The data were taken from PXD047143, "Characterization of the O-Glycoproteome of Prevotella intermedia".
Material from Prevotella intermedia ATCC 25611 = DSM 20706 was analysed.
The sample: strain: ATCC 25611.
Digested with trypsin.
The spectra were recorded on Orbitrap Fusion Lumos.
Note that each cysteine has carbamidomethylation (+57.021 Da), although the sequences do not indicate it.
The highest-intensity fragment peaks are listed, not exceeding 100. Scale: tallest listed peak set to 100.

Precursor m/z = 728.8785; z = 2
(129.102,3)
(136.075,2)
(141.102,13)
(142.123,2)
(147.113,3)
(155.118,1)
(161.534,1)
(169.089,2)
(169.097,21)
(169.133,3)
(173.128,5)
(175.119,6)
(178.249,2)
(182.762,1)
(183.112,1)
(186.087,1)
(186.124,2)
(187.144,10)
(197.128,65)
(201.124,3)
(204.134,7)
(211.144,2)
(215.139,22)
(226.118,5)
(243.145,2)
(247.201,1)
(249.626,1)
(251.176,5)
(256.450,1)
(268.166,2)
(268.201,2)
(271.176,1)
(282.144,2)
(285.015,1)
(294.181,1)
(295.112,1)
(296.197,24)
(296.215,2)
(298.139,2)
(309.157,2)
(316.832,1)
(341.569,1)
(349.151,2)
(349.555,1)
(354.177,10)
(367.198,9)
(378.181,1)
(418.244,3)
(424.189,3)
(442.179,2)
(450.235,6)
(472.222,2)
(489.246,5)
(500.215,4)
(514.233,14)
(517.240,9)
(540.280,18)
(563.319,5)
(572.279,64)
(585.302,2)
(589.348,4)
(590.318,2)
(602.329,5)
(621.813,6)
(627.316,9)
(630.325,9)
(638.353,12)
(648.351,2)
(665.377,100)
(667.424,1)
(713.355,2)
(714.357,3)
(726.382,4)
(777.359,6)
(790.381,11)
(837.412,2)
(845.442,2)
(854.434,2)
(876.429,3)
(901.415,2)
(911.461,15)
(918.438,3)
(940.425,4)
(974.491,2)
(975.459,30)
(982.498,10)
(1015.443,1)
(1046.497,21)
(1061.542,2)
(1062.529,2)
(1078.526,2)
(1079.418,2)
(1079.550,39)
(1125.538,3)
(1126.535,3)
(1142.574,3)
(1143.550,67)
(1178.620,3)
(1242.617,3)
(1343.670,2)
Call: ITVPAGQYIM[+15.9949]YGK
Assignment confidence: almost certain
PTMs: oxidation on M10; Calculated mass: 1455.7432 Da; Bonds covered: 12 of 12; Observed mass: 1455.742 Da; Order not fixed by the main ion series: none
Interpreted peaks: y1 147.11; y2 204.13; y3 367.20; y4 514.23; y5 627.32; y6 790.38; y7 918.44; y8 975.46; y9 1046.50; y10 1143.55; y10²⁺ 572.28; y11 1242.62; y11²⁺ 621.81; y12 1343.67; b2 215.14; y1-H2O 129.10; y2-H2O 186.12; y4-CH4SO 450.24; y5-CH4SO 563.32; y6-CH4SO 726.38; y7-NH3 901.42; y8-CH4SO 911.46; y9-CH4SO 982.50; y10-CH4SO 1079.55; y10-CH4SO²⁺ 540.28; y11-CH4SO 1178.62; b2-H2O 197.13; b3-H2O 296.20; a2 187.14; int PA-CO 141.10; int PA 169.10; int TV-CO 173.13; int TV-H2O 183.11; int GQ 186.09; int TV 201.12; int PAG 226.12; int VPA 268.17; int GQY 349.15; int PAGQ 354.18; int YIM[+15.9949] 424.19; int PAGQY 517.24; int PAGQYI 630.33; Y immonium 136.08